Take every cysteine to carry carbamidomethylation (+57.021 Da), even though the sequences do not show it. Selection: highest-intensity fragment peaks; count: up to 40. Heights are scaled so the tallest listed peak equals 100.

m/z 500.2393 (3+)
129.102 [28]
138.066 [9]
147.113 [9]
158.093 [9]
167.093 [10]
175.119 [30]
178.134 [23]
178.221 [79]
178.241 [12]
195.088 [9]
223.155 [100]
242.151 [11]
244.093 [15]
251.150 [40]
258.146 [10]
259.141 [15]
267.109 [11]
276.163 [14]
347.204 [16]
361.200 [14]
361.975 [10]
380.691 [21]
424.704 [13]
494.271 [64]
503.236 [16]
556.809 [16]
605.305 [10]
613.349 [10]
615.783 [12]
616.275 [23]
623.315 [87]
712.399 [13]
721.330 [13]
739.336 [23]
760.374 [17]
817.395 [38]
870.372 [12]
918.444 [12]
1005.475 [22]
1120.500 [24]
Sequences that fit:
* HIQDSTGHEFATR | 99%
Chemical formula: C63H95N21O22
Calculated mass: 1497.6961 Da
Precursor error: +0.0 ppm
Cleavages seen: 10 of 12
Neutral mass: 1497.696 Da
Cleavage: one end was not made by the enzyme
Order taken from the database: H1-I2, A11-T12
Assignments:
175.119	y1
347.204	y3
494.271	y4
623.315	y5
760.374	y6
380.691	y6^2
817.395	y7
918.444	y8
1005.475	y9
503.236	y9^2
1120.500	y10
251.150	b2
739.336	b7
158.093	y1-NH3
259.141	y2-NH3
605.305	y5-H2O
615.783	y11-H2O^2
616.275	y11-NH3^2
361.200	b3-H2O
721.330	b7-H2O
223.155	a2
167.093	internal GH-CO
195.088	internal GH
242.151	internal IQ
244.093	internal QD
267.109	internal HE

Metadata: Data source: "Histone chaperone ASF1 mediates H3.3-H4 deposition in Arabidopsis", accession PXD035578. The analysed material came from Arabidopsis thaliana. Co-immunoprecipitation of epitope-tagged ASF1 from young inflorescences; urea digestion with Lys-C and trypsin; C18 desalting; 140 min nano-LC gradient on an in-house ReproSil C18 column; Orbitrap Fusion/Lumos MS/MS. The sample: strain: Col-0; method: IP-MS, 140 min gradient, Orbitrap. Digestion: trypsin. Fragment ions were generated by HCD.